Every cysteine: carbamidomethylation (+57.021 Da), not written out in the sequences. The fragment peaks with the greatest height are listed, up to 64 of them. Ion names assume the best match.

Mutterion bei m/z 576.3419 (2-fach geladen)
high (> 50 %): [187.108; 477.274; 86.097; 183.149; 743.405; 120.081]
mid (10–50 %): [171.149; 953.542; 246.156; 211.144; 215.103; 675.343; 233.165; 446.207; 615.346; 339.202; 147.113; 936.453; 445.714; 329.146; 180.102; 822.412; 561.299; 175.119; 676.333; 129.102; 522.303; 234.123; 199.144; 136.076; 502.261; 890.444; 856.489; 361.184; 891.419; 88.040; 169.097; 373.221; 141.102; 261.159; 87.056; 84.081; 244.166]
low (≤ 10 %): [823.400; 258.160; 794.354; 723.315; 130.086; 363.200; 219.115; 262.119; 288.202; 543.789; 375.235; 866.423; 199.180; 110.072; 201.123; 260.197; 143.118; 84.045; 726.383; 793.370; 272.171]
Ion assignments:
Imm-E-H2O	84.045
Imm-L/I	86.097
a2	171.149
y1	175.119
b2	199.144
y2	272.171
int. PIQ	339.202
y6-H2O²⁺	363.200
y3	373.221
y8²⁺	477.274
y4	502.261
y5	615.346
y6-NH3	726.383
y6	743.405
y7	856.489
y8	953.542
Suggested sequence: VVPIQIETPR
Certainty: confident
Modifications: none
Chemical formula: C52H90N14O15
Error: -1.5 ppm
Explained intensity: 34%
Backbone bonds with an ion: 8 of 9
Source protein: Uncharacterized protein (PSYICH_LOCUS10658, A0A9P0GFW2)
Protein's organism: Psylliodes chrysocephalus
Residues the ladder does not order: none
Likely also present: DVNFNSLDAR [z=2] - b2 215.103, y2 246.156, b3 329.146, y3 361.184, y5 561.299, y6 675.343, y7 822.412, y8 936.453

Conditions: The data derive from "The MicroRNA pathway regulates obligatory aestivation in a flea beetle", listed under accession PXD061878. The sample analysed here came from Psylliodes chrysocephalus. Sample conditions: material: whole body, adult females (pool of 4). The sample was digested using trypsin. These are HCD spectra acquired on Q Exactive.